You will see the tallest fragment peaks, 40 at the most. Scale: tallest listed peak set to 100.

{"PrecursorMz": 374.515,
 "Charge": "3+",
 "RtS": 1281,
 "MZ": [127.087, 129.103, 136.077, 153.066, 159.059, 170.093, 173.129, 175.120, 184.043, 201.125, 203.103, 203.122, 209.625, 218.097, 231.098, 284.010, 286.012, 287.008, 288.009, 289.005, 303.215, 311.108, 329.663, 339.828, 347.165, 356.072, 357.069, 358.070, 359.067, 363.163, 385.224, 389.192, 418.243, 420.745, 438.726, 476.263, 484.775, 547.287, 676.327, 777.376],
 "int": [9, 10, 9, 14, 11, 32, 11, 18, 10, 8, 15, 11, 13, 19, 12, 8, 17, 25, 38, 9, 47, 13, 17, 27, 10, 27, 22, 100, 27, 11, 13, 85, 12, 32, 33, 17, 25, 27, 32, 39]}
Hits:
  NMVTEEDKR [secure]
Modifications: none
Monoisotopic mass: 1120.5183 Da
Share of listed intensity explained: 37%
Backbone bonds with an ion: 7 of 8
Annotation: 389.19 is y6++, 303.22 is y2, 777.38 is y6, 438.73 is y7++, 676.33 is y5, 547.29 is y4, 218.10 is a2, 175.12 is y1, 329.66 is y5-H2O++, 209.63 is y3++, 418.24 is y3

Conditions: The sample material stems from Homo sapiens. Fragmented by HCD.